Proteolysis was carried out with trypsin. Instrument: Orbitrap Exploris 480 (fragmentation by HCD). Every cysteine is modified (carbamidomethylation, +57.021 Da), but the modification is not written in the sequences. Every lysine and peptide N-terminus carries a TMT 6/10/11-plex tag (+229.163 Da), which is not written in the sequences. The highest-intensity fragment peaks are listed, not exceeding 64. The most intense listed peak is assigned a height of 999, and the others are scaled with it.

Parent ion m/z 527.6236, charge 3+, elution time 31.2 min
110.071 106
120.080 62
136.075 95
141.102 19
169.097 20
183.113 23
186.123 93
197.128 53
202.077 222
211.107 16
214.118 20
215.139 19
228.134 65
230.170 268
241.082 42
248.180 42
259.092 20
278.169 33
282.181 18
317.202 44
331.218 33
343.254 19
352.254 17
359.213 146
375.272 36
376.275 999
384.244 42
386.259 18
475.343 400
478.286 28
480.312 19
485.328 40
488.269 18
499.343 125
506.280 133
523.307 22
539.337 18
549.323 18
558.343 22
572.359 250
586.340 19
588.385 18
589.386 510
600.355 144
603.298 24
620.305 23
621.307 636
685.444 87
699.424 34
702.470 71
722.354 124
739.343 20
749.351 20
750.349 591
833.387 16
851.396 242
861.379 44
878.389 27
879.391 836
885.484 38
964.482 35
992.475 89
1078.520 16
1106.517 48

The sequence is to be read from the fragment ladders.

The precursor appears at m/z 527.6236 with charge 3+; its neutral mass is 1579.849 Da.

The y series is read from the C-terminus and starts from water plus a proton (19.018):
y1 376.275: +357.257 = K(+229.16)
y2 475.343: +99.068 = V
y3 589.386: +114.043 = N
y4 702.470: +113.084 = L/I
Subtracting the last y ion from MH+: 878.39 = an unassigned stretch

Starting from a proton (1.007), the b series reads from the N-terminus:
b1 359.213: +358.206 = E with the terminal +229.16
b2 506.280: +147.067 = F
b3 621.307: +115.027 = D
b4 750.349: +129.042 = E
b5 879.391: +129.042 = E
b6 992.475: +113.084 = L/I
b7 1106.517: +114.042 = N
Spacing between the final b ion and MH+ minus water: 456.33 = a gap consistent with K(+229.16) + V

EFDEELNVK matches; calculated mass 1579.850 Da. The masses do not tell L from I, so that choice is not read from the ladders.

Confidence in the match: 99%
Peak assignments: 120.080: Imm-F | 186.123: NV-CO internal | 214.118: NV internal | 228.134: LN internal | 230.170: tag ion | 241.082: EE-H2O internal | 259.092: EE internal | 331.218: a1 | 359.213: b1 | 376.275: y1 | 475.343: y2 | 478.286: a2 | 488.269: b2-H2O | 506.280: b2 | 572.359: y3-NH3 | 589.386: y3 | 603.298: b3-H2O | 621.307: b3 | 685.444: y4-NH3 | 702.470: y4 | 722.354: a4 | 750.349: b4 | 851.396: a5 | 861.379: b5-H2O | 879.391: b5 | 964.482: a6 | 992.475: b6 | 1078.520: a7 | 1106.517: b7